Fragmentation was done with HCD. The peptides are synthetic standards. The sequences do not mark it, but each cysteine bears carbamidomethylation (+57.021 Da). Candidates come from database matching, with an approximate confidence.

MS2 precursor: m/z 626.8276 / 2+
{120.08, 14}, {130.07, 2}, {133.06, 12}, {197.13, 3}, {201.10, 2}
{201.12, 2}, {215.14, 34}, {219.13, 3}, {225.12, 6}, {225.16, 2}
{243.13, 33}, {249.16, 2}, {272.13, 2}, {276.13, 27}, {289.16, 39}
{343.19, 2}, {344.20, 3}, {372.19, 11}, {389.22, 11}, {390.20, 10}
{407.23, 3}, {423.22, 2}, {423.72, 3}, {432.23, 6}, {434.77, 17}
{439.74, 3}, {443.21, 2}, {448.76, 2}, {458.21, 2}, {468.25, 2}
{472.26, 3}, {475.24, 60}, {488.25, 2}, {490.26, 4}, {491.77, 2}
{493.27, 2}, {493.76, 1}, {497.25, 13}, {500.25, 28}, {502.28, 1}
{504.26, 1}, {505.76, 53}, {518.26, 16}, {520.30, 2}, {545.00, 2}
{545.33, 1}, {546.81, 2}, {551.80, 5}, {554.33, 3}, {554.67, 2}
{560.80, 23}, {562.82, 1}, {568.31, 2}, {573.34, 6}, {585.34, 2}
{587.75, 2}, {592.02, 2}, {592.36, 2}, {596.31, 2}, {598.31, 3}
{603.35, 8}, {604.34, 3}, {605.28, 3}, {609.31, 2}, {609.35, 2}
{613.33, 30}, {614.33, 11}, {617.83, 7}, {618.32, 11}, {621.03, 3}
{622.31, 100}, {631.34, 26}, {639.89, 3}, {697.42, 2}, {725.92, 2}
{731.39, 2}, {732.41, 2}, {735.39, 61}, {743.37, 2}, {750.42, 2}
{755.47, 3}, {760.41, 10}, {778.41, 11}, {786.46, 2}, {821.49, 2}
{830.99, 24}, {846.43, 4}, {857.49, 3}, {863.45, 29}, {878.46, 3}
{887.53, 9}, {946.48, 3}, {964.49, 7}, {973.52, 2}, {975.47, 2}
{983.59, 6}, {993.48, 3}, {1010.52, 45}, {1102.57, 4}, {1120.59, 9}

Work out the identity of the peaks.
  133.06 y1
  289.16 y2
  475.24 y3
  622.31 y4
  735.39 y5
  863.45 y6
  432.23 y6²⁺
  1010.52 y7
  505.76 y7²⁺
  243.13 b2
  390.20 b3
  518.26 b4
  631.34 b5
  778.41 b6
  964.49 b7
  1120.59 b8
  560.80 b8²⁺
  272.13 y2-NH3
  458.21 y3-NH3
  605.28 y4-NH3
  846.43 y6-NH3
  497.25 y7-NH3²⁺
  225.12 b2-H2O
  372.19 b3-H2O
  500.25 b4-H2O
  613.33 b5-H2O
  760.41 b6-H2O
  946.48 b7-H2O
  1102.57 b8-H2O
  551.80 b8-H2O²⁺
  215.14 a2
  603.35 a5
  750.42 a6
  617.83 parent-H2O²⁺
  618.32 parent-NH3²⁺
  276.13 internal-FQ
  343.19 internal-WR
  389.22 internal-IFQ
  490.26 internal-FWR
  120.08 F immonium

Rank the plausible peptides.
#1 EIFQLFWRN (99%)